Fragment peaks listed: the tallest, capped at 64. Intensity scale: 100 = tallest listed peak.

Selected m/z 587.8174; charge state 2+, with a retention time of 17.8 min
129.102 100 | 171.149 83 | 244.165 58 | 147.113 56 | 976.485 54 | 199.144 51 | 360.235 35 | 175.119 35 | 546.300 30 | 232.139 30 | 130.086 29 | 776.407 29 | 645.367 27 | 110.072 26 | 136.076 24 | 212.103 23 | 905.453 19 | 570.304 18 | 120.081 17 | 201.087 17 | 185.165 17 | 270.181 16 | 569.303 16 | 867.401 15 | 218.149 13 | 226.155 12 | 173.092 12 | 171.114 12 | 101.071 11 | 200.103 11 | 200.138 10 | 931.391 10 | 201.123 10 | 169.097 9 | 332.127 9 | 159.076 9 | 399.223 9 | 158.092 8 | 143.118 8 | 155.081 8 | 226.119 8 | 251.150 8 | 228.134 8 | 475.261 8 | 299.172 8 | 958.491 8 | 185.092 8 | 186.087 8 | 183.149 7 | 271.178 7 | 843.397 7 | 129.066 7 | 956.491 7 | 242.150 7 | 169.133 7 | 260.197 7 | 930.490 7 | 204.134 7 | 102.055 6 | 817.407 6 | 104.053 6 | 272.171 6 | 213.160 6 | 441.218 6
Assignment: VVAEMVADKGR
Reliability: high, 99%
Mods: none; Precursor error: +2.3 ppm; Explained intensity: 39%; Residues the ladder does not order: none
Ions assigned:
Imm-E 102.055
Imm-M 104.053
y1-NH3+ 158.092
a2+ 171.149
y1+ 175.119
b2+ 199.144
y2+ 232.139
b3+ 270.181
int AEM 332.127
y3+ 360.235
b4+ 399.223
y4+ 475.261
y5+ 546.300
y6+ 645.367
y7+ 776.407
y8+ 905.453
y9+ 976.485

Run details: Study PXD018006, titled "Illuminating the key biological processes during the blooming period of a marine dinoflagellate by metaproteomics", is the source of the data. The biological source of the sample is Prorocentrum donghaiense. Conditions of this sample: material: cells (field phytoplankton); setting: coastal sea, dinoflagellate bloom area; extract: tryptic peptides, high-pH reversed-phase fraction. Proteolysis was carried out with trypsin. Spectra from Q Exactive HF, fragmentation method HCD.